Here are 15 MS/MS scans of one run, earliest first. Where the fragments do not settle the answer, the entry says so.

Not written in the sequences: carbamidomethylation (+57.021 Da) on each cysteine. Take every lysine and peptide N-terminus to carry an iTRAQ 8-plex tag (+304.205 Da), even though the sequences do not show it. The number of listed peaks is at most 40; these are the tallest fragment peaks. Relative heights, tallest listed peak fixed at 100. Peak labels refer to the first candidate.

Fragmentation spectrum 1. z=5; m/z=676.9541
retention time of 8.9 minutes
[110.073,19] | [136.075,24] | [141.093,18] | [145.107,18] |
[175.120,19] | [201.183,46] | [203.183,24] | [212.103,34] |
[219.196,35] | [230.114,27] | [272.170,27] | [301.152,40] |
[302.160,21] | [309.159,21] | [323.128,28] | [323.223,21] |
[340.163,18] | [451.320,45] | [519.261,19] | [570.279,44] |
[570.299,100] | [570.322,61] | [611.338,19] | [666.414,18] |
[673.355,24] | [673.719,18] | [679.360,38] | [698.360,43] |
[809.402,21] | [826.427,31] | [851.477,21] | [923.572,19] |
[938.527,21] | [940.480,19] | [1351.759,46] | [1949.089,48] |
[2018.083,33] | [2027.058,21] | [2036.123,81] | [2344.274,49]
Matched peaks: 570.30 [y5], 2036.12 [b13], 2344.27 [b16], 1949.09 [b12], 698.36 [y6], 679.36 [b13+++], 212.10 [int(PN)], 2018.08 [b13-H2O], 826.43 [y7], 272.17 [y2], 673.36 [precursor-H2O^5], 309.16 [int(PPN)], 851.48 [b10-NH3++], 809.40 [y7-NH3], 175.12 [y1], 519.26 [y9++], 923.57 [b3], 340.16 [int(PNQ)]
Proposed peptide: GEKPSNIRDIDDSPPNPNQQPSNPR, probable, 90%

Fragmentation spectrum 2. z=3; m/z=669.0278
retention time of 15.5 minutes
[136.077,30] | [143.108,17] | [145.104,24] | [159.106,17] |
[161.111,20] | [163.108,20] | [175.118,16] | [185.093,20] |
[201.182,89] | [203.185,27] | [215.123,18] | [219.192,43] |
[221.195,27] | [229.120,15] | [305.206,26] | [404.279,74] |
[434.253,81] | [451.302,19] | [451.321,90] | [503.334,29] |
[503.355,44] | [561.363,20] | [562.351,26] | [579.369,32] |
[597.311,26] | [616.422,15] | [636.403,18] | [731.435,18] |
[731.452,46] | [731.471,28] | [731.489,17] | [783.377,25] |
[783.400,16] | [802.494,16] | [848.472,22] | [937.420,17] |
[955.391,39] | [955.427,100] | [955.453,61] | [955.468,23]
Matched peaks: 955.43 [b6], 451.32 [y1], 434.25 [b1], 579.37 [y2], 136.08 [immonium Y], 562.35 [y2-NH3], 597.31 [b2], 783.38 [b4], 561.36 [y2-H2O], 937.42 [b6-H2O]
Proposed peptide: EYADGDIGTSLQK, secure, 99%

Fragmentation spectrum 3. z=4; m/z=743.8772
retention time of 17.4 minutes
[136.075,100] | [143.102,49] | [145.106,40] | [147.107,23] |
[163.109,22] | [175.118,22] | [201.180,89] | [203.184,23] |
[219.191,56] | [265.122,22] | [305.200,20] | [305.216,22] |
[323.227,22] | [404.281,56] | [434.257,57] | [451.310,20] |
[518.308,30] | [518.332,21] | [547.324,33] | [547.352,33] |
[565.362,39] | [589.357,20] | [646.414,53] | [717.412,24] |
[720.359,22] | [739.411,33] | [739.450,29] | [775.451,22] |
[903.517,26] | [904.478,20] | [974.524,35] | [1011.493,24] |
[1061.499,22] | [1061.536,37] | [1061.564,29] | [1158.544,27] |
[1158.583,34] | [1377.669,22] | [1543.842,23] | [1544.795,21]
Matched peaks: 136.08 [immonium Y], 404.28 [b1], 974.52 [b7], 717.41 [b4], 175.12 [y1], 518.33 [b2], 589.36 [b3]
Proposed peptide: VNAQADAYEYSVEYDQTNKR, probable, 90%
Protein match: MPN domain-containing protein (Ahy_A08g040750, A0A445C072)

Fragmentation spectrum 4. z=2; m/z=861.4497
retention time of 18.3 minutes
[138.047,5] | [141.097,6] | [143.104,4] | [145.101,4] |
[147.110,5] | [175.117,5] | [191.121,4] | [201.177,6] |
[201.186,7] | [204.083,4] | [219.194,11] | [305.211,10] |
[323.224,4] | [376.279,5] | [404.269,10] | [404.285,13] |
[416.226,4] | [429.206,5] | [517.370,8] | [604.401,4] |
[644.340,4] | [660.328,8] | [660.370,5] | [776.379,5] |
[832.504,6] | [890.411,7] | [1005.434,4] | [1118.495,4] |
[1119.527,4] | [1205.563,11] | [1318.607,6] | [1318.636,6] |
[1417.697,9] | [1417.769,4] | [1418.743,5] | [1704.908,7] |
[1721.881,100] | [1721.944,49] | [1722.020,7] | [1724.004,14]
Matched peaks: 404.29 [b1], 1205.56 [y12], 517.37 [b2], 890.41 [y9], 832.50 [b5], 1318.64 [y13], 175.12 [y1], 376.28 [a1], 604.40 [b3], 1005.43 [y10], 1118.50 [y11]
Proposed peptide: VLSIDDDQVSGGGR, probable, 90%
Protein match: Uncharacterized protein (Ahy_B10g100873, A0A444WXV2)

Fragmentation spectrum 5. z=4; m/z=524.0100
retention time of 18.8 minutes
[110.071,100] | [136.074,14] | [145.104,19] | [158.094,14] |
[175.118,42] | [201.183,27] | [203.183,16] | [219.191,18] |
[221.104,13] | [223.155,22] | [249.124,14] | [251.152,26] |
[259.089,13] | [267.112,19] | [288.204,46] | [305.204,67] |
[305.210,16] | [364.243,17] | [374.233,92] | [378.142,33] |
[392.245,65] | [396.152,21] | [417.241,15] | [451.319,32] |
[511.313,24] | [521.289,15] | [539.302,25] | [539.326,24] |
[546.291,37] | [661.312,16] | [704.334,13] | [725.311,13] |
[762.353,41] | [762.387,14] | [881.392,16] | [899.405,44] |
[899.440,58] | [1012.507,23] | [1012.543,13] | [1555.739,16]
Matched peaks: 110.07 [immonium H], 392.25 [b1], 288.20 [y2], 899.41 [y7], 175.12 [y1], 762.35 [y6], 546.29 [y4], 378.14 [int(EEH-H2O)], 251.15 [int(HL)], 511.31 [a2], 1012.51 [y8], 223.16 [int(HL-CO)], 396.15 [int(EEH)], 364.24 [a1], 305.21 [whole tag], 661.31 [y5], 417.24 [y3], 158.09 [y1-NH3], 704.33 [y11++]
Proposed peptide: SFFEEHLHTDEEIR, secure, 99%

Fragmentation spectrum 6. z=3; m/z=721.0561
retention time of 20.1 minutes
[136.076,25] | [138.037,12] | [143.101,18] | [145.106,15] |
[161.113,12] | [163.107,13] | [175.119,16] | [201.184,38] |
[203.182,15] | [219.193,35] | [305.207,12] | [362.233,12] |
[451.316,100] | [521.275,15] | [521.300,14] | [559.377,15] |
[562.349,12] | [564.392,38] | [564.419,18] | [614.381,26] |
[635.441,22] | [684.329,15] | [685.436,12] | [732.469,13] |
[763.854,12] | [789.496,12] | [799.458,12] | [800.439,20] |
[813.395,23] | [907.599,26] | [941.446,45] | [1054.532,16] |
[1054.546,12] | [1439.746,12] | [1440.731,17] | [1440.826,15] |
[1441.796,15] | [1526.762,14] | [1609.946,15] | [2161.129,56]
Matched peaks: 451.32 [y1], 941.45 [b5], 564.39 [y2], 136.08 [immonium Y], 813.40 [b4], 635.44 [y3], 1054.53 [b6]
Proposed peptide: SEYEQLASENAALK, probable, 90%
Protein match: BZIP domain-containing protein (Ahy_Scaffold1g107387, A0A444WVI3)

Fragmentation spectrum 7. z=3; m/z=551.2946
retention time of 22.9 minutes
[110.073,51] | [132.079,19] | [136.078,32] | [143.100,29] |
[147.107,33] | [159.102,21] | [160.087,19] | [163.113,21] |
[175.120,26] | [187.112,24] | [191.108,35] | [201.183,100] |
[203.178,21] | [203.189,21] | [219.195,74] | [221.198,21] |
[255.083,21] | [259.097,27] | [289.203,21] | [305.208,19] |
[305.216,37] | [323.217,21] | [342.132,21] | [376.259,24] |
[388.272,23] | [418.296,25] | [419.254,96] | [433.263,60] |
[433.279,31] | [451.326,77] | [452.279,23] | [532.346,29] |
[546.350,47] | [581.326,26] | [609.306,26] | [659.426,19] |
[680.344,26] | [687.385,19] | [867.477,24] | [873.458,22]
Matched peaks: 419.25 [b1], 305.22 [whole tag], 532.35 [b2], 609.31 [y5], 680.34 [y6], 175.12 [y1], 873.46 [b5]
Proposed peptide: NIPEDVAFAESR, secure, 99%

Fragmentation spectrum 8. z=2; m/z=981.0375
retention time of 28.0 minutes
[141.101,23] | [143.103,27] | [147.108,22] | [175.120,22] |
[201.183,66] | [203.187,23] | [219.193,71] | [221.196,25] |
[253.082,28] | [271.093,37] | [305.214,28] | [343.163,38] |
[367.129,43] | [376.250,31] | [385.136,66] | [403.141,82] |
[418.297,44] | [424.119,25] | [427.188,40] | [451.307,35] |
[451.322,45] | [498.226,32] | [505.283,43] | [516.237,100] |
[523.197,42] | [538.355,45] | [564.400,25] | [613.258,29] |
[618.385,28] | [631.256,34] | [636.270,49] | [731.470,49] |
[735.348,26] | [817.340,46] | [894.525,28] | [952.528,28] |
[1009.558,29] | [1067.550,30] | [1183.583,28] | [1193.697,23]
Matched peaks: 451.32 [y1], 418.30 [b1], 305.21 [whole tag], 1183.58 [b8], 564.40 [y2]
Proposed peptide: LDGVESYDVDLK, favoured, 75%

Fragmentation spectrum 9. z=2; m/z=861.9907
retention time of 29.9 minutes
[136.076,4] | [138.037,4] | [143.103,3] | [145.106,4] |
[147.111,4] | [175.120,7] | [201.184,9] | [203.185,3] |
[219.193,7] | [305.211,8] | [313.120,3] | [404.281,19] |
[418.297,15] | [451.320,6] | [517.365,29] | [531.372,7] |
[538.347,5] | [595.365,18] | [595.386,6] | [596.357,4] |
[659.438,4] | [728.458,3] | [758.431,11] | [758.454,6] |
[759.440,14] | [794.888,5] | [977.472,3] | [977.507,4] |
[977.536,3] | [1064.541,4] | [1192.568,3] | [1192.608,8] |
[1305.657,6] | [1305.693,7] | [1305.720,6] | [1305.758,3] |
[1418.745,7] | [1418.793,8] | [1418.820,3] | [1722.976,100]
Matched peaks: 1722.98 [precursor], 418.30 [b1], 1192.61 [y11], 305.21 [whole tag], 175.12 [y1], 531.37 [b2], 1305.69 [y12], 977.51 [y9], 1064.54 [y10], 659.44 [b3], 728.46 [b4-H2O]
Proposed peptide: LIQSPAGTLTFDR, probable, 90%
Protein match: Purple acid phosphatase (Ahy_B03g062693, A0A444ZV18)

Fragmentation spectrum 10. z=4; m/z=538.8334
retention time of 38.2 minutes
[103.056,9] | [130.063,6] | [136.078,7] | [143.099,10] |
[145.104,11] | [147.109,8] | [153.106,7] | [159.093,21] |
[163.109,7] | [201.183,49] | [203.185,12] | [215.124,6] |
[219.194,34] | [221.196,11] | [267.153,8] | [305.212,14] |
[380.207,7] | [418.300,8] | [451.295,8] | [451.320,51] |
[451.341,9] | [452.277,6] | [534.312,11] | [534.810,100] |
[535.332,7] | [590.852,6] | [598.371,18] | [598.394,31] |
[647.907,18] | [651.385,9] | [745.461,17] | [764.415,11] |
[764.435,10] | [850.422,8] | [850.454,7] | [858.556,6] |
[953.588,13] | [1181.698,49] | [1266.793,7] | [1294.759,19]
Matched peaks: 534.81 [b4++], 451.32 [y1], 1181.70 [b5], 598.39 [y2], 1294.76 [b6], 647.91 [b6++], 745.46 [y3], 305.21 [whole tag], 953.59 [b3], 1266.79 [a6], 858.56 [y4]
Proposed peptide: TKDDILLFFK, secure, 99%

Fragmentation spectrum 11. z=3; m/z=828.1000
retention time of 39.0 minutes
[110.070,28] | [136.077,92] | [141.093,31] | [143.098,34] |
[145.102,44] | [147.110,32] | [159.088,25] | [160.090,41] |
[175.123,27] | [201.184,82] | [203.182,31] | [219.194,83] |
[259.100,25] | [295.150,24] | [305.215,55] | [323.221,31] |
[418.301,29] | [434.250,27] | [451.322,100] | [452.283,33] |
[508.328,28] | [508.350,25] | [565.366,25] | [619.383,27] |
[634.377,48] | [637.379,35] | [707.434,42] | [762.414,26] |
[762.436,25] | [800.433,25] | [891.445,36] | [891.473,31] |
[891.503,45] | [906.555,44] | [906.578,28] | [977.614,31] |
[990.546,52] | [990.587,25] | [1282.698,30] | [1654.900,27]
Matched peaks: 451.32 [y1], 136.08 [immonium Y], 305.22 [whole tag], 990.55 [b6], 634.38 [b3], 637.38 [y3], 891.47 [b5], 619.38 [y3-H2O], 434.25 [b1], 800.43 [y4], 762.44 [b4]
Proposed peptide: ETVQEVYELSAEYEGK, secure, 99%

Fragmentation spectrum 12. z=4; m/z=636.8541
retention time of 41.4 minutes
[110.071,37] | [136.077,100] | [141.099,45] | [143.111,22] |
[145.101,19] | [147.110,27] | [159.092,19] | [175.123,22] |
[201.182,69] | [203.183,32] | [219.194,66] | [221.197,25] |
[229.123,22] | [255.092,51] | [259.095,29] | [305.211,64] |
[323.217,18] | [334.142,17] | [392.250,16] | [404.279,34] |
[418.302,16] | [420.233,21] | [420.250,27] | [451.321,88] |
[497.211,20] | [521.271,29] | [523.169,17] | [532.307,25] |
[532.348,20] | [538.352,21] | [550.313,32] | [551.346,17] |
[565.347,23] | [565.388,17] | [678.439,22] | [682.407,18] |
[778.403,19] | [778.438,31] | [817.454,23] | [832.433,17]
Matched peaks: 136.08 [immonium Y], 451.32 [y1], 110.07 [immonium H], 550.31 [b3], 778.44 [b5], 532.31 [b3-H2O], 678.44 [y3], 334.14 [int(GEF)], 392.25 [b1]
Proposed peptide: SGTIDYGEFIAATVHLNK, probable, 90%

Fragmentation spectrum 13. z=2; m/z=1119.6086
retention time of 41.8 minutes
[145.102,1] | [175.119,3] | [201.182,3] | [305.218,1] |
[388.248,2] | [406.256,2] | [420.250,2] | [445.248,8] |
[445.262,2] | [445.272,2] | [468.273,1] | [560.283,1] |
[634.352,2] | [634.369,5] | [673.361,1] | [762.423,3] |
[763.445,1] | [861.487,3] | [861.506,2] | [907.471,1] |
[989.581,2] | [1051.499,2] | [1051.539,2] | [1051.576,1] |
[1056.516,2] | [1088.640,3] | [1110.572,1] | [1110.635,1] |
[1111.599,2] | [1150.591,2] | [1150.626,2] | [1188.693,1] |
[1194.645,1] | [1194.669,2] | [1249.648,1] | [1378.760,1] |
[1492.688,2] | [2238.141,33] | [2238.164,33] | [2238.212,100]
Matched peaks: 445.25 [y4], 634.37 [b3], 762.42 [b4], 175.12 [y1], 1088.64 [b7], 1051.50 [y10], 406.26 [b1], 1150.59 [y11], 861.51 [b5], 1249.65 [y12], 907.47 [y8], 560.28 [y5], 673.36 [y6]
Proposed peptide: TIDQVQVVGSSFLDAAQR, probable, 90%

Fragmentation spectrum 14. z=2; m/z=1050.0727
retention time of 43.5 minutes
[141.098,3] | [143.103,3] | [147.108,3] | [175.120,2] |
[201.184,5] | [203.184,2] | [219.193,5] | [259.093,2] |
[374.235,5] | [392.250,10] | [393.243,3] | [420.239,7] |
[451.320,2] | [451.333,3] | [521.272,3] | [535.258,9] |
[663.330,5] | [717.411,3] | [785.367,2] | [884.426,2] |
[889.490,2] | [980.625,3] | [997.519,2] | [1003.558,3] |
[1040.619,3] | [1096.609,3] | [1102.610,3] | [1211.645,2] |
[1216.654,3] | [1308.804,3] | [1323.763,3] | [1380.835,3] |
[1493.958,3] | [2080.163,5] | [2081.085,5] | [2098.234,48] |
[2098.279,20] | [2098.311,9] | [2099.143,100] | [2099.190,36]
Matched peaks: 2099.14 [precursor], 392.25 [a1], 535.26 [b2], 420.24 [b1], 663.33 [b3], 1102.61 [b7], 1096.61 [y10], 521.27 [y5], 997.52 [y9], 175.12 [y1], 785.37 [y7], 889.49 [b5]
Proposed peptide: DDQILNVLVTYTASSR, probable, 90%

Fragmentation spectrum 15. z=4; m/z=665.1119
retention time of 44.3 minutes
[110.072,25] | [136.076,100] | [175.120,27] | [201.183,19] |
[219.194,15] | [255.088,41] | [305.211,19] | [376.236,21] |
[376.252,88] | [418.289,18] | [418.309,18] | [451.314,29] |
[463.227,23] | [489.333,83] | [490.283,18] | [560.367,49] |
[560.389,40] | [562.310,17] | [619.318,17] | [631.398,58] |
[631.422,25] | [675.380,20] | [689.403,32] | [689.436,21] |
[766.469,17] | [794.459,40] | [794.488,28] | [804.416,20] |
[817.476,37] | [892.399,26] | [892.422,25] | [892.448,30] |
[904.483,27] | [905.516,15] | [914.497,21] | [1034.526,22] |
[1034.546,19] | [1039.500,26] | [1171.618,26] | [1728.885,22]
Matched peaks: 376.25 [b1], 489.33 [b2], 560.37 [b3], 817.48 [b6], 689.40 [b4], 175.12 [y1], 110.07 [immonium H], 463.23 [y5], 1034.53 [y10], 804.42 [y8], 675.38 [y7], 305.21 [whole tag]
Proposed peptide: ALAEAGLTVENIHMVEIVGSGSR, probable, 90%
Protein match: Uncharacterized protein (Ahy_A07g037359, A0A445CIH8)

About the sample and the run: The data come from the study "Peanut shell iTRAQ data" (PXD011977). Derived from Arachis hypogaea. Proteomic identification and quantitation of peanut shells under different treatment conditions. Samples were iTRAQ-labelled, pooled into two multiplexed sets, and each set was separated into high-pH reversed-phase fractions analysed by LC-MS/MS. Conditions of this sample: run type: fraction series; material: shell; extract: high-pH reversed-phase peptide fraction; itraq channels: mixed treatment conditions. Digestion was done with trypsin. Spectra were acquired on TripleTOF 5600.